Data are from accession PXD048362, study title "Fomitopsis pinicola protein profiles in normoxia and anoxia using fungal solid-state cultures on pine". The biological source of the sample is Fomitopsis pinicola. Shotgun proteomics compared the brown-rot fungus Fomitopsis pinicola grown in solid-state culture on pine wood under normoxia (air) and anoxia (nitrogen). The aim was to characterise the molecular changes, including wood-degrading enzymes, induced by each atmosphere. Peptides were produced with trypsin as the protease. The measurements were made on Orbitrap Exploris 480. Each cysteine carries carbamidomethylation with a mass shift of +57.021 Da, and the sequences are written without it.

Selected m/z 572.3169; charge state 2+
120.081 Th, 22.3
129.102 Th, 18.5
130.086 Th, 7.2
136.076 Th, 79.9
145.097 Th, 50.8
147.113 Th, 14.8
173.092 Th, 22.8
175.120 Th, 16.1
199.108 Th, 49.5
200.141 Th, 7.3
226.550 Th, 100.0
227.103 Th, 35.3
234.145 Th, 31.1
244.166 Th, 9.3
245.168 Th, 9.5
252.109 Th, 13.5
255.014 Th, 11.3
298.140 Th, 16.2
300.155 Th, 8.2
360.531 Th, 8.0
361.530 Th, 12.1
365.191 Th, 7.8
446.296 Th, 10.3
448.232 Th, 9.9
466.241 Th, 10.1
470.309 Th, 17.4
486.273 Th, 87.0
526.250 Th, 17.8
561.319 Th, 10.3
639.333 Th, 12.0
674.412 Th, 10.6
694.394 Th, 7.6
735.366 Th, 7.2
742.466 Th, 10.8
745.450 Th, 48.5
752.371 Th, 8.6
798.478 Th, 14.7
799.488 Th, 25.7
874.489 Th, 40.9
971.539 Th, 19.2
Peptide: TAPEAIDLVSK, 0.99
Chemical formula: C50H86N12O18 | Bond coverage: 8 of 10 | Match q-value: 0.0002 | Stretches of unproven order: T1-A2, L8-V9
Annotation:
129.102 → y1-H2O
130.086 → y1-NH3
145.097 → a2
147.113 → y1
173.092 → b2
234.145 → y2
298.140 → internal-APE
300.155 → internal-AID
446.296 → y4
486.273 → y9 2+
526.250 → internal-PEAID
561.319 → y5
639.333 → internal-PEAIDL
674.412 → y6
745.450 → y7
874.489 → y8
971.539 → y9
Probable co-eluting peptide: HNITPTSYGGLTPVVR (3+), giving y1 175.120, b2 252.109, b3 365.191, b4 466.241, y4 470.309, y8 798.478